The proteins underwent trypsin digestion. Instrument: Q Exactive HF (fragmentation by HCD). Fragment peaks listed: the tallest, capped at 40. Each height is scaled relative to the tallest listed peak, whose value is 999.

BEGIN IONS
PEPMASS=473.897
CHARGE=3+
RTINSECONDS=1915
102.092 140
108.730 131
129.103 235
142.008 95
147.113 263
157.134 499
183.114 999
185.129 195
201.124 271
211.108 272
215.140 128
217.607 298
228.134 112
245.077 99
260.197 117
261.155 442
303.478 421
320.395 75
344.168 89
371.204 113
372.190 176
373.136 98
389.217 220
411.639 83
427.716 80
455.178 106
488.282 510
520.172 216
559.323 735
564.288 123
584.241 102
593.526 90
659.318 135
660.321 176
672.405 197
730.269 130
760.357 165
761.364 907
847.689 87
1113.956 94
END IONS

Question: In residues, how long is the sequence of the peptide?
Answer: 12 residues in total.

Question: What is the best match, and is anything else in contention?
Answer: EVDEQM[+15.9949]LAVQNK - 0.99

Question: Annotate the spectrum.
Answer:
* 129.10 = y_1-H2O
* 147.11 = y_1
* 201.12 = a_2
* 211.11 = b_2-H2O
* 261.16 = y_2
* 371.20 = y_3-H2O
* 372.19 = y_3-NH3
* 373.14 = internal DEQ
* 389.22 = y_3
* 455.18 = b_4-H2O
* 488.28 = y_4
* 520.17 = internal DEQM[+15.9949]
* 559.32 = y_5
* 672.41 = y_6
* 730.27 = b_6-H2O